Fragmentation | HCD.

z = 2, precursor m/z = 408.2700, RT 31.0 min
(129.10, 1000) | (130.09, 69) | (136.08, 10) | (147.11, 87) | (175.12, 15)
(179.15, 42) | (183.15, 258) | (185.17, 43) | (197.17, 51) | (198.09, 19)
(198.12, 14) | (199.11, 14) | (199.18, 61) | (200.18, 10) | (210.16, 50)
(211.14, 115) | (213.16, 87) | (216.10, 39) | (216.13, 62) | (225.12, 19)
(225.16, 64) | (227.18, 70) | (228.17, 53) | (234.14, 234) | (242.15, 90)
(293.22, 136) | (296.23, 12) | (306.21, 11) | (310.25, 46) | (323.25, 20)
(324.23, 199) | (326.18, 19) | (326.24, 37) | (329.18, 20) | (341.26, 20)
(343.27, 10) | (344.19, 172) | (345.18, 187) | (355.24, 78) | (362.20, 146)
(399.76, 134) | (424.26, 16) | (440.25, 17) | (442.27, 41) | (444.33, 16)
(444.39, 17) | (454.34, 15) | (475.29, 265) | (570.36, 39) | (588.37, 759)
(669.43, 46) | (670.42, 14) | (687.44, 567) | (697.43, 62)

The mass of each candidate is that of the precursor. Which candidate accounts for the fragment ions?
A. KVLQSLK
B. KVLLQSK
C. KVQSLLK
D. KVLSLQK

B - KVLLQSK.

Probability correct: 99%
Assigned peaks: 129.10: y1-H2O; 588.37: y5; 687.44: y6; 475.29: y4; 234.14: y2; 324.23: b3-NH3; 345.18: y3-NH3; 344.19: y3-H2O; 362.20: y3; 399.76: prec-NH3^2; 211.14: b2-NH3; 242.15: int(LQ); 147.11: y1; 213.16: int(VL); 355.24: int(LLQ); 227.18: int(LL); 130.09: y1-NH3; 216.13: y2-H2O; 199.18: int(LL-CO); 228.17: b2; 210.16: b2-H2O; 669.43: b6; 185.17: int(VL-CO); 442.27: int(LLQS); 570.36: y5-H2O; 216.10: int(QS); 326.24: int(VLL); 341.26: b3; 329.18: int(LQS); 323.25: b3-H2O; 198.09: int(QS-H2O); 454.34: b4; 670.42: y6-NH3; 200.18: a2